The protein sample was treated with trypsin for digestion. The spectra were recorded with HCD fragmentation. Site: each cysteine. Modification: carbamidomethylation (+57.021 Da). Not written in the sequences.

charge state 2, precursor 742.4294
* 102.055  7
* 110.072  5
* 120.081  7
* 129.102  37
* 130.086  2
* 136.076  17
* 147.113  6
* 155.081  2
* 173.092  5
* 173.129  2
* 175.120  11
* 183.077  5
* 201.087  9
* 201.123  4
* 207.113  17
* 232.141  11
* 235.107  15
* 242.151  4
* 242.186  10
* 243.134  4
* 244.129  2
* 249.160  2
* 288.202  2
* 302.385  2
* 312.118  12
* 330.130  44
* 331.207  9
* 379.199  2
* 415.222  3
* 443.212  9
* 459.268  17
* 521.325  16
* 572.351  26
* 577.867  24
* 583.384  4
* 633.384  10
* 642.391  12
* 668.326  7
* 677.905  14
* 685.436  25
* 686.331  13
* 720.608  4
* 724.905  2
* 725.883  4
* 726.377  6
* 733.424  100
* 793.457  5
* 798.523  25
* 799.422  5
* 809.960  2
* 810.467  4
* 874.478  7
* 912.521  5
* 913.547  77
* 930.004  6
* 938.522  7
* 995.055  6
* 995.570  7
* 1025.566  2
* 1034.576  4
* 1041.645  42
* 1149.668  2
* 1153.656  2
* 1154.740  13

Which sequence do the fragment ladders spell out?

The precursor is at m/z 742.4294, its charge is 2+, and its neutral mass is 1482.844 Da.

Stepping through the y ions from the C-terminus, beginning from water plus a proton (19.018):
y1 175.120: +156.102 = R
y2 232.141: +57.021 = G
y3 331.207: +99.066 = V
y4 459.268: +128.061 = Q
y5 572.351: +113.083 = L/I
y6 685.436: +113.085 = L/I
y7 798.523: +113.087 = L/I
y8 913.547: +115.024 = D
y9 1041.645: +128.098 = K
y10 1154.740: +113.095 = L/I
Difference between MH+ and the last y ion: 329.11 = a stretch of undetermined residues

The b series goes from the N-terminus, and its starting value is a proton (1.007):
b2 201.087: +200.080 = a gap (could be A + E, in either order)
b3 330.130: +129.043 = E
b4 443.212: +113.082 = L/I
b6 686.331: +243.119 = a gap (could be D + K, or G + W, or R + S, in either order)
b7 799.422: +113.091 = L/I
b ion 1153.656: +354.234 = a stretch of undetermined residues
Step from the final b ion to the whole peptide (MH+ - H2O): 312.18 = maybe R + R

That gives (200.080 Da)ELKDLLLQVGR; these steps do not settle the rest. Mass does not tell L from I, so L stands for either.

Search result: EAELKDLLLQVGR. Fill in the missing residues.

Gap 200.080 -> EA (200.080)
The peptide's calculated mass is 1482.841 Da.

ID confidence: 99%
Ions assigned: y1 at 175.12 | y2 at 232.14 | y3 at 331.21 | y4 at 459.27 | y5 at 572.35 | y6 at 685.44 | y7 at 798.52 | y8 at 913.55 | y9 at 1041.65 | y9^2 at 521.33 | y10 at 1154.74 | y10^2 at 577.87 | y11^2 at 642.39 | y12^2 at 677.91 | b2 at 201.09 | b3 at 330.13 | b4 at 443.21 | b6 at 686.33 | b7 at 799.42 | b10 at 1153.66 | y11-18^2 at 633.38 | b2-18 at 183.08 | b3-18 at 312.12 | b6-18 at 668.33 | a1 at 102.06 | a2 at 173.09 | a4 at 415.22 | precursor-18^2 at 733.42 | internal LQ at 242.15 | internal LK at 242.19 | internal EL at 243.13 | internal KD at 244.13